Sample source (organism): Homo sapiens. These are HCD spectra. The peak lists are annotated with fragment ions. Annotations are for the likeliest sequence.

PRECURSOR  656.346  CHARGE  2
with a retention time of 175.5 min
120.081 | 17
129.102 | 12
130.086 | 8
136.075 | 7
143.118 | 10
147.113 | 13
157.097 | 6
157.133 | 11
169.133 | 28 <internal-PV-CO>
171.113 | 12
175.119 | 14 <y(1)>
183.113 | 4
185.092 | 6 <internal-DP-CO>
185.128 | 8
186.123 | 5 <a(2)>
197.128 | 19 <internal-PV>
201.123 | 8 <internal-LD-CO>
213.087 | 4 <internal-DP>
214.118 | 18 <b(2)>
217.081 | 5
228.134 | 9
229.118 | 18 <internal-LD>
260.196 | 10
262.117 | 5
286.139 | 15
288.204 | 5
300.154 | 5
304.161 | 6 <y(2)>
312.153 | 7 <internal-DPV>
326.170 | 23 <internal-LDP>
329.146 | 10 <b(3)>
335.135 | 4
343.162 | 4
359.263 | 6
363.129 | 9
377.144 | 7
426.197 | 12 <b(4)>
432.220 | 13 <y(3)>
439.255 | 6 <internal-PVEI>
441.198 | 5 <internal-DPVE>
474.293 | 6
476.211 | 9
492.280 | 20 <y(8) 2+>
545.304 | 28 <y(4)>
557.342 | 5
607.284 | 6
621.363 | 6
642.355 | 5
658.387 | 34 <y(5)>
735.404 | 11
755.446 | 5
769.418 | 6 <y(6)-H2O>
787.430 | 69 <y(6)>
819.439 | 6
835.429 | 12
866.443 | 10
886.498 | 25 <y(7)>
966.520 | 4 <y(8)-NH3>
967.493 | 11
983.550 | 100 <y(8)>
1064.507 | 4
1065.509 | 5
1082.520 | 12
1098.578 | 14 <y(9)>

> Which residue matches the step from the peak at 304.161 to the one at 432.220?
Delta = 128.059; match: glutamine (Q) (residue mass 128.059).

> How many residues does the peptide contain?
Residues: 11.

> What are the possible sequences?
[Carbamyl]-GLDPVEILQER
Assignment confidence: 99%
Lower-ranked matches: none in contention

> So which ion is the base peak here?
That peak, m/z 983.550, is y(8): the last 8 residues (PVEILQER), charge 1+.

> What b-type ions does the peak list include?
b2, b3 and b4.